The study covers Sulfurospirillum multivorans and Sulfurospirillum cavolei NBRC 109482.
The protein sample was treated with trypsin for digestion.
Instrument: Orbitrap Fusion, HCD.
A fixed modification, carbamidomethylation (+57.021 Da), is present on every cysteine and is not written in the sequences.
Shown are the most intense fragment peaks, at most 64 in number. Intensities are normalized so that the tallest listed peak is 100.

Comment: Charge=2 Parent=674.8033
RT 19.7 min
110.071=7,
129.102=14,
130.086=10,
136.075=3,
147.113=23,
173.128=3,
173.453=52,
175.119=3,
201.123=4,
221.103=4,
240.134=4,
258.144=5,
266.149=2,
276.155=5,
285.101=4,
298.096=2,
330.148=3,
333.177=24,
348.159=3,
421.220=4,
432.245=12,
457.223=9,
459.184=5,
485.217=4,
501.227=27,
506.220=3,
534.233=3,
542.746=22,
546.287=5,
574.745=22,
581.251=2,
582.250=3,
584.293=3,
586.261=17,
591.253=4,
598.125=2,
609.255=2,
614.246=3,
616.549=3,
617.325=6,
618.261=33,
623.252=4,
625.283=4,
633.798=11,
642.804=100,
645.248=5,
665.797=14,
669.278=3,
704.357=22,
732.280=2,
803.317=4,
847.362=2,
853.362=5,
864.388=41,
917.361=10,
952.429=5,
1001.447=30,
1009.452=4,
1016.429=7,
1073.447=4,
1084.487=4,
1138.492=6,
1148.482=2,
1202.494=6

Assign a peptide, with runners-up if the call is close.
LSM(+15.99)HCSANVGEK 99%

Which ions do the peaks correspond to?
* 110.071 = imm(H)
* 129.102 = y1-H2O
* 130.086 = y1-NH3
* 147.113 = y1
* 173.128 = a2
* 201.123 = b2
* 258.144 = y2-H2O
* 276.155 = y2
* 285.101 = int(M(+15.99)H)
* 298.096 = int(HC)
* 330.148 = b3-H2O
* 333.177 = y3
* 348.159 = b3
* 421.220 = b4-CH4SO
* 432.245 = y4
* 457.223 = a4
* 459.184 = b8++
* 485.217 = b4
* 501.227 = y9++
* 542.746 = y10-CH4SO++
* 546.287 = y5
* 574.745 = y10++
* 581.251 = b5-CH4SO
* 586.261 = y11-CH4SO++
* 609.255 = y11-H2O++
* 617.325 = y6
* 618.261 = y11++
* 642.804 = prec-CH4SO++
* 645.248 = b5
* 665.797 = prec-H2O++
* 704.357 = y7
* 732.280 = b6
* 803.317 = b7
* 847.362 = y8-NH3
* 853.362 = b8-CH4SO
* 864.388 = y8
* 917.361 = b8
* 952.429 = b9-CH4SO
* 1001.447 = y9
* 1009.452 = b10-CH4SO
* 1016.429 = b9
* 1073.447 = b10
* 1084.487 = y10-CH4SO
* 1138.492 = b11-CH4SO
* 1148.482 = y10
* 1202.494 = b11

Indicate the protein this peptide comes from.
Phosphoenolpyruvate carboxykinase (ATP) (pckA, A0A2D3W7X1, Sulfurospirillum cavolei), residues 213 to 224; it is shared, with other genes numbering 1.

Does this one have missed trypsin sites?
Missed sites: 0.

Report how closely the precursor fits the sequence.
Since the calculated m/z is 674.8028, the error works out to +0.7 ppm.